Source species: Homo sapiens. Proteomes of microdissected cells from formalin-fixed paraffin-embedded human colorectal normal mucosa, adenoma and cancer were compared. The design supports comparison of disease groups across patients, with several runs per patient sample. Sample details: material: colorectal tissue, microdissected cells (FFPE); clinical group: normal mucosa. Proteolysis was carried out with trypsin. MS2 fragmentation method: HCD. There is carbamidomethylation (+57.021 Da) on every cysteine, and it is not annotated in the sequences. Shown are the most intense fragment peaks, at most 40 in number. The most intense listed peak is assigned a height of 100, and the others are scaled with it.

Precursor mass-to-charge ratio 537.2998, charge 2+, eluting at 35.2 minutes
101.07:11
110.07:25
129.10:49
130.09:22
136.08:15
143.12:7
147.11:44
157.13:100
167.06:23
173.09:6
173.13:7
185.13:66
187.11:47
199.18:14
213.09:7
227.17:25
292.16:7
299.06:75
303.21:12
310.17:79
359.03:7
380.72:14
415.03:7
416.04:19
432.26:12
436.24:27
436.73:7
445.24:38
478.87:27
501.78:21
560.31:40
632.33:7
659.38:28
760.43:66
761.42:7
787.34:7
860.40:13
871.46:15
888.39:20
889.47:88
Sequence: ALETVQERK
Estimated probability: 0.99
Mods: none; Molecular formula: C45H80N14O16; Mass error: -2.4 ppm; Protein: Gasdermin-A (GSDMA, Q96QA5); Protein's organism: Homo sapiens
Fragment matches: 101.07 (Imm-Q), 129.10 (y1-H2O), 130.09 (y1-NH3), 147.11 (y1), 157.13 (a2), 185.13 (b2), 303.21 (y2), 380.72 (y6++), 432.26 (y3), 436.24 (y7-H2O++), 436.73 (y7-NH3++), 445.24 (y7++), 501.78 (y8++), 560.31 (y4), 659.38 (y5), 760.43 (y6), 871.46 (y7-H2O), 889.47 (y7)